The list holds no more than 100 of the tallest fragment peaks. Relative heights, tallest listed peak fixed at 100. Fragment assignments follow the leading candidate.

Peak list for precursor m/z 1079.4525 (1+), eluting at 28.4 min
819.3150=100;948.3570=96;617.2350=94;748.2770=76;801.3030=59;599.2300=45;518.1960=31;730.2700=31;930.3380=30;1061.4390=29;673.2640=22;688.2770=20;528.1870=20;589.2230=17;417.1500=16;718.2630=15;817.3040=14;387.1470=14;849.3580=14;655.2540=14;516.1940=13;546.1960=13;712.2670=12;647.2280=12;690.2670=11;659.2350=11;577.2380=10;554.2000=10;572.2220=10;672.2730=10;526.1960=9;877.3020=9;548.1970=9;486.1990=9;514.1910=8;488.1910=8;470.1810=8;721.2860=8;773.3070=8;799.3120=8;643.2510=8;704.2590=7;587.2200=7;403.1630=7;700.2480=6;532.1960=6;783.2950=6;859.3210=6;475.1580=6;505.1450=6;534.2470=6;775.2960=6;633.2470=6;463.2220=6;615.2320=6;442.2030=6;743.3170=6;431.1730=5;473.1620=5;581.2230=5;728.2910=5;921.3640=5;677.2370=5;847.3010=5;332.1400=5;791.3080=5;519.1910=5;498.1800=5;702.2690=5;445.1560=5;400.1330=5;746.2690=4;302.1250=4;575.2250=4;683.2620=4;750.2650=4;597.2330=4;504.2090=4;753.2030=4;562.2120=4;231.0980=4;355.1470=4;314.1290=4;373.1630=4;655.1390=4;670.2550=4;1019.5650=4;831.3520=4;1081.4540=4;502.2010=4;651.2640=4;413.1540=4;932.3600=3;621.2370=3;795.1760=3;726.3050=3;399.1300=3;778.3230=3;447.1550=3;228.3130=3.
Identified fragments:
mz,ion
463.2220,y4
534.2470,y5 +A
778.3230,y7 +DE
849.3580,y8 +A
231.0980,b2 +TE
302.1250,b3 +A
417.1500,b4 +D
546.1960,b5 +E
617.2350,b6 +A
748.2770,b7 +M
819.3150,b8 +A
948.3570,b9 +E
831.3520,y8-H2O
528.1870,b5-H2O
599.2300,b6-H2O
730.2700,b7-H2O
801.3030,b8-H2O
930.3380,b9-H2O
791.3080,a8
1061.4390,p-H2O
387.1470,ADEA internal
403.1630,EAMA internal
445.1560,EADE internal
447.1550,DEAM internal
Rank 1: TEADEAMAEL - high
Chemical formula: C43H70N10O20S
Monoisotopic mass: 1078.4489 Da
Backbone bonds with an ion: 8 of 9
Protein's organism: Homo sapiens
Measured neutral mass: 1078.445 Da
Order not shown by the fragments: T1-E2

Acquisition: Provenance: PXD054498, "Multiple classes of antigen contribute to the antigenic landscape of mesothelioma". The sample is from Homo sapiens. Which protease was used? None; the peptides were measured undigested. What were the spectra measured on? Bruker Daltonics timsTOF series.